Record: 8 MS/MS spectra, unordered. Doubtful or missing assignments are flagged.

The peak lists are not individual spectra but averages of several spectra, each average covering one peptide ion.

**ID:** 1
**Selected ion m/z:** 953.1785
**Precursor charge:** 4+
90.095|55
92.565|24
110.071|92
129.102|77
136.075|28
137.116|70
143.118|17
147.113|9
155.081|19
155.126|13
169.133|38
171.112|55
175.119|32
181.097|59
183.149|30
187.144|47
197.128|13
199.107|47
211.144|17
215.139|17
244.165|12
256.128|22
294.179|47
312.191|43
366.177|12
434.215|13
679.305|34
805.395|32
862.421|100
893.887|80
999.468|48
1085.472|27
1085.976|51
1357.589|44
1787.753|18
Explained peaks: 175.119 y1+, 434.215 y3+, 805.395 y7+, 862.421 y8+, 999.468 y9+, 1357.589 y12+, 679.305 y12++, 893.887 y16++, 1085.472 y20++, 211.144 b2+, 312.191 b3+, 294.179 b3-H2O+, 183.149 a2+, 155.081 internal-PG, 171.112 internal-PT-CO, 181.097 internal-PT-H2O, 187.144 internal-TL-CO, 197.128 internal-TL-H2O, 199.107 internal-PT, 215.139 internal-TL, 256.128 internal-PGT, 110.071 imm H, 1085.976 y20++ iso1
Best hit: IPTLEECDVCHGSGAKPGTQPQTCPTC[Carbamidomethyl]HGSGQVQMR, 0.90

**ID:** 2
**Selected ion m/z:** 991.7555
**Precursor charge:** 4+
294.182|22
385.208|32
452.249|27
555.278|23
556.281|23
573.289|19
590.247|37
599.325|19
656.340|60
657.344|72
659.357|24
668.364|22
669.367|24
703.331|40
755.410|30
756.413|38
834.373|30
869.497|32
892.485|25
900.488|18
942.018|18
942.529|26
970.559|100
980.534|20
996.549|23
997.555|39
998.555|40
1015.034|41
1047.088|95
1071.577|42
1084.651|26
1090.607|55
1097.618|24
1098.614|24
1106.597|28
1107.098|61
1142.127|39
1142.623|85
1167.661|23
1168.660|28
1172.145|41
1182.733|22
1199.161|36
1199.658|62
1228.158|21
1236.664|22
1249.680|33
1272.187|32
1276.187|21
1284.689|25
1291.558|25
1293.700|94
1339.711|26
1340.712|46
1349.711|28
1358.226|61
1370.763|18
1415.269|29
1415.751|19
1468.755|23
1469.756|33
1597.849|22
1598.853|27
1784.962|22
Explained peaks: 970.559 y8+, 1370.763 y12+, 892.485 y16++, 942.018 y17++, 998.555 y18++, 1047.088 y19++, 1090.607 y20++, 1172.145 y21++, 590.247 b5+, 703.331 b6+, 834.373 b7+, 1291.558 b12-H2O+, 942.529 y17++ iso1
Best hit: ITDEMLMSASETLAQYSPLVLNGEGMVLPELKDIQK, 0.90

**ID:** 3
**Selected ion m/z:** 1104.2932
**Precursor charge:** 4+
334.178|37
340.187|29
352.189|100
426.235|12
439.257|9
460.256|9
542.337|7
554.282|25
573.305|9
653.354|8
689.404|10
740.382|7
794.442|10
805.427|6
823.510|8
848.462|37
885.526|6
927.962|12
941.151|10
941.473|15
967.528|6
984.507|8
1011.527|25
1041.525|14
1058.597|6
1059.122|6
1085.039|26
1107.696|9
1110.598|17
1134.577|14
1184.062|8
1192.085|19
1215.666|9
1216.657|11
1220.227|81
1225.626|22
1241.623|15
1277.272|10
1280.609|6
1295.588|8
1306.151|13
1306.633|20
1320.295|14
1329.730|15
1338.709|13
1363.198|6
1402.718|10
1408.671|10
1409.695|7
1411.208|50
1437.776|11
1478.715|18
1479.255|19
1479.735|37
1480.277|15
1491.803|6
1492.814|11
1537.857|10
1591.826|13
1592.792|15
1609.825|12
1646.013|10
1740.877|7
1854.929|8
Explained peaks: 460.256 y4+, 848.462 y7+, 1011.527 y8+, 1110.598 y9+, 1225.626 y10+, 1338.709 y11+, 1437.776 y12+, 1609.825 y14+, 805.427 y14++, 1740.877 y15+, 1854.929 y16+, 927.962 y16++, 984.507 y17++, 1306.633 y23++, 1363.198 y24++, 941.473 y25+++, 542.337 b5+, 689.404 b6+, 1280.609 b11+, 1408.671 b13+, 1592.792 b15+, 1591.826 y14-H2O+, 1184.062 y21-NH3++, 1402.718 y25-H2O++, 340.187 internal-PIE, 439.257 internal-PIEV, 554.282 internal-PIEVD, 653.354 internal-PIEVDV, 1409.695 b13+ iso1
Best hit: IAPIFFN[Deamidated]TMEDAGALPIEVDVSN[Deamidated]LNMGDVIDVYPYKGEVR, 0.90

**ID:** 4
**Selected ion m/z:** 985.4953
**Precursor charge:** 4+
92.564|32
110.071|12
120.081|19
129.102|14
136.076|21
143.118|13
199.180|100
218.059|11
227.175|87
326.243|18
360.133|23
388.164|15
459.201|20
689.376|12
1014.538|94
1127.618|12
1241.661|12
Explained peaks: 689.376 y5+, 1014.538 y8+, 1127.618 y9+, 1241.661 y10+, 227.175 b2+, 326.243 b3+, 199.180 a2+, 218.059 internal-C[Carbamidomethyl]G, 388.164 internal-VAC[Carbamidomethyl]G, 459.201 internal-LCQN, 110.071 imm H
Best hit: IIVAC[Carbamidomethyl]GGAVATSTMAAEEIKELCQNHNIPVELIQC[Carbamidomethyl]R, 0.60

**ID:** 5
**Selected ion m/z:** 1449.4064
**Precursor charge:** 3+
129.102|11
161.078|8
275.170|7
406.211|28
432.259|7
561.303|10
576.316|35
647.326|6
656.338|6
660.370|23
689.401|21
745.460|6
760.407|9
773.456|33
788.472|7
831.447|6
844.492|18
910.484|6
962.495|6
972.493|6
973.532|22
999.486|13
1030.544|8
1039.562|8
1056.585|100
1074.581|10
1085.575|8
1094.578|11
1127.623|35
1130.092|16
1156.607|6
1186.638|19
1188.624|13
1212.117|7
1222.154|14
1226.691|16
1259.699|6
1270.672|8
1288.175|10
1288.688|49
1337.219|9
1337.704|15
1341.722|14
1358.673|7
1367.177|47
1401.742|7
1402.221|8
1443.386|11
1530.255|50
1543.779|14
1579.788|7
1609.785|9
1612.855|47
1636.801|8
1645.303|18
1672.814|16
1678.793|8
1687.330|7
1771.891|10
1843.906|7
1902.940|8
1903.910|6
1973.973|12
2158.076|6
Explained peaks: 275.170 y2+, 406.211 y3+, 576.316 y5+, 689.401 y6+, 788.472 y7+, 1056.585 y10+, 1127.623 y11+, 1226.691 y12+, 1341.722 y13+, 1543.779 y15+, 1672.814 y16+, 1771.891 y17+, 1902.940 y18+, 1973.973 y19+, 2158.076 y21+, 1212.117 y23++, 1530.255 y29++, 1579.788 y30++, 1636.801 y31++, 1687.330 y32++, 1843.906 y35++, 432.259 b4+, 561.303 b5+, 660.370 b6+, 773.456 b7+, 844.492 b8+, 973.532 b9+, 1074.581 b10+, 1188.624 b11+, 1612.855 b15+, 962.495 b18++, 1288.175 b24++, 1337.704 b25++, 1402.221 b26++, 129.102 y1-H2O+, 1039.562 y10-NH3+, 1358.673 y26-H2O++, 1270.672 b12-NH3+, 745.460 a7+, 1443.386 prec-H2O+++
Best hit: KFGVEVIAETNVPLDPN[Deamidated]VHQAIAMVESDDVAPGNVLGIMQK, 0.95

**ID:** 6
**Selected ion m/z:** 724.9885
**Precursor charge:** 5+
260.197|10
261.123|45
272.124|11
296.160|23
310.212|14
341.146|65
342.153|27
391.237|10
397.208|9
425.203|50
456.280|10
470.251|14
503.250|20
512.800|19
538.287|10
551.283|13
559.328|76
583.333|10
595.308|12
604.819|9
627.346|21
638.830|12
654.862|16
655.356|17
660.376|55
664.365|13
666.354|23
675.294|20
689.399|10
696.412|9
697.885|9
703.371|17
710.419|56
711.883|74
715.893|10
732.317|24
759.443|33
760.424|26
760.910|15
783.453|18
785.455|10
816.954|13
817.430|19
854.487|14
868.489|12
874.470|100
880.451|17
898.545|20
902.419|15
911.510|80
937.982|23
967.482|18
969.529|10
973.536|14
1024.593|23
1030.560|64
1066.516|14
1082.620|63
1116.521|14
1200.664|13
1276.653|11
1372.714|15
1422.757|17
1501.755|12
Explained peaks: 260.197 y2+, 391.237 y3+, 559.328 y5+, 660.376 y6+, 759.443 y7+, 874.470 y8+, 973.536 y9+, 1030.560 y10+, 1200.664 y12+, 1372.714 y14+, 1501.755 y15+, 937.982 y18++, 456.280 b4+, 627.346 b6+, 1082.620 b10+, 654.862 b12++, 880.451 y17-H2O++, 310.212 b3-H2O+, 703.371 b13-H2O++, 261.123 internal-PY, 272.124 internal-GVD, 503.250 internal-PYIE, 675.294 internal-PYIEGD, 655.356 b12++ iso1
Best hit: ITLQNGKLN[Deamidated]VPEN[Deamidated]PIIPYIEGDGIGVDVTPAMLK, 0.60; ITLQN[Deamidated]GKLNVPEN[Deamidated]PIIPYIEGDGIGVDVTPAMLK, 0.35
The doubt is over which residue is modified.

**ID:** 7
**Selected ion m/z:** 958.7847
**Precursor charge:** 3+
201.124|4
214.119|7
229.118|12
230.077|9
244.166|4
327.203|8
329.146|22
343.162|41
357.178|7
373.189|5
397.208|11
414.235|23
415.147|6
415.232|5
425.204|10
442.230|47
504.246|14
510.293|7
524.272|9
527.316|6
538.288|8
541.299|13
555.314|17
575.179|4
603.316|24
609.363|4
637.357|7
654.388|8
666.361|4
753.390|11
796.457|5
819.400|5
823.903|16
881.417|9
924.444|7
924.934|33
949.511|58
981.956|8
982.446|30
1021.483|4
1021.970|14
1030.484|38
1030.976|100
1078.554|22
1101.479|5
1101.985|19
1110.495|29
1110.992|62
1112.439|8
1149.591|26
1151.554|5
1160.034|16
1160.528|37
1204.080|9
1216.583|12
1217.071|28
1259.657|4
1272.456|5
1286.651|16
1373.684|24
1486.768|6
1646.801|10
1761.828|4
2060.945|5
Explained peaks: 666.361 y6+, 753.390 y7+, 949.511 y9+, 1078.554 y10+, 1149.591 y11+, 1286.651 y12+, 1373.684 y13+, 1486.768 y14+, 1646.801 y15+, 823.903 y15++, 1761.828 y16+, 881.417 y16++, 924.934 y17++, 982.446 y18++, 2060.945 y19+, 1030.976 y19++, 1110.992 y20++, 1160.528 y21++, 1217.071 y22++, 229.118 b2+, 343.162 b3+, 442.230 b4+, 555.314 b5+, 654.388 b6+, 1021.970 y19-H2O++, 1101.985 y20-H2O++, 425.204 b4-NH3+, 538.288 b5-NH3+, 637.357 b6-NH3+, 201.124 a2+, 414.235 a4+, 527.316 a5+, 214.119 internal-NV, 230.077 internal-DN, 327.203 internal-NVL, 329.146 internal-DNV, 373.189 internal-LVC[Carbamidomethyl], 397.208 internal-AEPV, 415.147 internal-PN[Deamidated]SN[Deamidated], 575.179 internal-PN[Deamidated]SN[Deamidated]C[Carbamidomethyl], 415.232 a4+ iso1
Best hit: IDNVLVC[Carbamidomethyl]PN[Deamidated]SN[Deamidated]C[Carbamidomethyl]ISHAEPVSSSFAVR, 0.99

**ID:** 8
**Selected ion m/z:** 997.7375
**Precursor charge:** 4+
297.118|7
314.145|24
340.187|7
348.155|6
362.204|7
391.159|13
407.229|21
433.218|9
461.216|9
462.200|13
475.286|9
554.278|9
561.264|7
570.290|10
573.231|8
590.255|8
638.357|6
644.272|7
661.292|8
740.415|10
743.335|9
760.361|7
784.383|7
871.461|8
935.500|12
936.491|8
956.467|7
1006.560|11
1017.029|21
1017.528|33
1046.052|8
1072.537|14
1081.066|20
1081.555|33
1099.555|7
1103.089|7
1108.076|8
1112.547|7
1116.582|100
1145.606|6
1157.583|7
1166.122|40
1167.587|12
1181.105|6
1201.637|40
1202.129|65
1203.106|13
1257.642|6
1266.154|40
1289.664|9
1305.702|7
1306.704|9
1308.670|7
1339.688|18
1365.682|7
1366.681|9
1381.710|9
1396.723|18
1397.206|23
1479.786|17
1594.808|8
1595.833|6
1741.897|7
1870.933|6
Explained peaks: 407.229 y3+, 570.290 y4+, 784.383 y6+, 1365.682 y12-CH4SO+, 1017.528 b9-H2O+, 1366.681 y12-CH4SO+ iso1
Best hit: IAPIFFNTMEDAGALPIEVDVSN[Deamidated]LNM[Oxidation]GDVIDVYPYK, 0.30; IAPIFFNTMEDAGALPIEVDVSNLN[Deamidated]M[Oxidation]GDVIDVYPYK, 0.20; IAPIFFN[Deamidated]TM[Oxidation]EDAGALPIEVDVSNLNMGDVIDVYPYK, 0.05
The doubt is over which residue is modified.

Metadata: The origin of the sample is Escherichia coli. Precursors were fragmented using HCD.